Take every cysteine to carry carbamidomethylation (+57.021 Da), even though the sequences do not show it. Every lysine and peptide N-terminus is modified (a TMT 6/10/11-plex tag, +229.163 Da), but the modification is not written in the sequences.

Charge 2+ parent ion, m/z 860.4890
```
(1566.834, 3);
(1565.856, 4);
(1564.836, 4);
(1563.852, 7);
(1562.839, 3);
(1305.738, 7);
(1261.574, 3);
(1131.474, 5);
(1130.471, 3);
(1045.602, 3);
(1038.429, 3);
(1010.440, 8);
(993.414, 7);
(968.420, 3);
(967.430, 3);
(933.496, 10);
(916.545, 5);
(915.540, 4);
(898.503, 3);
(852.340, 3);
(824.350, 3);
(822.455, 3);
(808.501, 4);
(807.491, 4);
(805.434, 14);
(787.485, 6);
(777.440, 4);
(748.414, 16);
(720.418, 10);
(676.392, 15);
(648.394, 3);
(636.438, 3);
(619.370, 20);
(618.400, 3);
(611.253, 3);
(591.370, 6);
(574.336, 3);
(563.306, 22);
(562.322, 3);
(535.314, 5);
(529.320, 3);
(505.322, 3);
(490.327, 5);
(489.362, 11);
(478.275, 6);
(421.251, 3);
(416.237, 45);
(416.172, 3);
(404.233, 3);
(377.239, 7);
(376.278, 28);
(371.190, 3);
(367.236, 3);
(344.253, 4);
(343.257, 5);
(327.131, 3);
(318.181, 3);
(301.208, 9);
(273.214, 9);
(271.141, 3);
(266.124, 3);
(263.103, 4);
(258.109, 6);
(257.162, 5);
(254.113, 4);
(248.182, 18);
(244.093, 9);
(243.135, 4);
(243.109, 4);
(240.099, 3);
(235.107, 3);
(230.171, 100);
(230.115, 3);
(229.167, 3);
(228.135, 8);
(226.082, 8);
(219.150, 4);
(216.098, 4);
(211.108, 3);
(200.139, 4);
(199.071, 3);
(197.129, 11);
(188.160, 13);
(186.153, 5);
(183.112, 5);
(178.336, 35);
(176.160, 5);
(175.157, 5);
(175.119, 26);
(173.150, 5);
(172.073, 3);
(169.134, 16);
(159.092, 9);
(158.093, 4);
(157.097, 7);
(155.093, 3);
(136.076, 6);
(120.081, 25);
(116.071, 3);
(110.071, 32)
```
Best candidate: ADFLEQPVLGFVR
Conf.: 99%
Alternative assignments: none in contention
Mods: only the fixed ones
Precursor mass error: +4.4 ppm
Protein: Band 3 anion transport protein (SLC4A1, P02730)
Location: 234-246
Species: Homo sapiens
Precursor neutral mass: 1718.963 Da
Residues whose order the peaks leave open: P7-V8, F11-V12
Fragment annotation: 120.081 (immonium F) | 158.093 (y1-NH3) | 175.119 (y1) | 230.171 (cleaved tag) | 257.162 (y2-NH3) | 273.214 (a1) | 301.208 (b1) | 318.181 (internal LGF) | 367.236 (internal PVLG) | 404.233 (y3-NH3) | 416.237 (b2) | 421.251 (y3) | 478.275 (y4) | 535.314 (a3) | 563.306 (b3) | 574.336 (y5-NH3) | 591.370 (y5) | 648.394 (a4) | 676.392 (b4) | 777.440 (a5) | 787.485 (y7) | 805.434 (b5) | 898.503 (y8-NH3) | 915.540 (y8) | 933.496 (b6)

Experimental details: Sample species: Homo sapiens. Experimental condition: material: lower extremity artery. For digestion, trypsin was used. Acquisition details: instrument TripleTOF 5600, fragmentation HCD.